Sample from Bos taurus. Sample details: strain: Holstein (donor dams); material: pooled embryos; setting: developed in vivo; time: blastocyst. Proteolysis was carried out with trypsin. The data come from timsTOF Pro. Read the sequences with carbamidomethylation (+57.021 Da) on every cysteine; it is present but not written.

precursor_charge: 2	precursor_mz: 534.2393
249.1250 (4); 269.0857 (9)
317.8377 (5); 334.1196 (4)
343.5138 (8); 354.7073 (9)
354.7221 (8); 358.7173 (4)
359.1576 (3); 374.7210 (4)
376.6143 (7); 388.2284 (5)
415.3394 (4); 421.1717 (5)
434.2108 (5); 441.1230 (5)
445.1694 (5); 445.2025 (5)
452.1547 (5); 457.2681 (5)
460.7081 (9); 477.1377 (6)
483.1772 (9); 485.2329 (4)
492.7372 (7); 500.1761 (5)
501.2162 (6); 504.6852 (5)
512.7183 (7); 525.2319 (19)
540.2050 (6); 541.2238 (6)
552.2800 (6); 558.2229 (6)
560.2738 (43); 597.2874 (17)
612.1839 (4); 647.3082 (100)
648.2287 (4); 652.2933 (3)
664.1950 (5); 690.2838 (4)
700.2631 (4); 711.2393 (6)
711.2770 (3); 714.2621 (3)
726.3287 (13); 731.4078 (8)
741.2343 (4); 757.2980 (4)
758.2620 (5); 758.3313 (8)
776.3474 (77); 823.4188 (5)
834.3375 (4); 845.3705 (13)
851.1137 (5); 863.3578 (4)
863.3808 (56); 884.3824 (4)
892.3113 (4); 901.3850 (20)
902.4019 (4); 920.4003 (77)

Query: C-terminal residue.
Lysine, symbol K.

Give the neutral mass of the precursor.
1066.464 Da [(m/z − 1.00728) × 2].

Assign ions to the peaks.
460.71 = y8^2; 483.18 = HESE internal; 525.23 = precursor-18^2; 558.22 = b5; 597.29 = y5; 726.33 = y6; 834.34 = b7; 845.37 = y7-18; 863.38 = y7; 902.40 = y8-18; 920.40 = y8

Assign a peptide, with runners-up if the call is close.
FGHESEFSK
Match confidence: 0.99

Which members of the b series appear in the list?
b5 and b7.

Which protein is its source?
Zinc finger protein 638 (ZNF638, A0AAA9TB71), residues 722 to 730.

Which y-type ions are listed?
y5, y6, y7 and y8.

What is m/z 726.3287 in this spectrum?
m/z 726.3287 corresponds to y6, i.e. the last 6 residues (ESEFSK), charge 1+.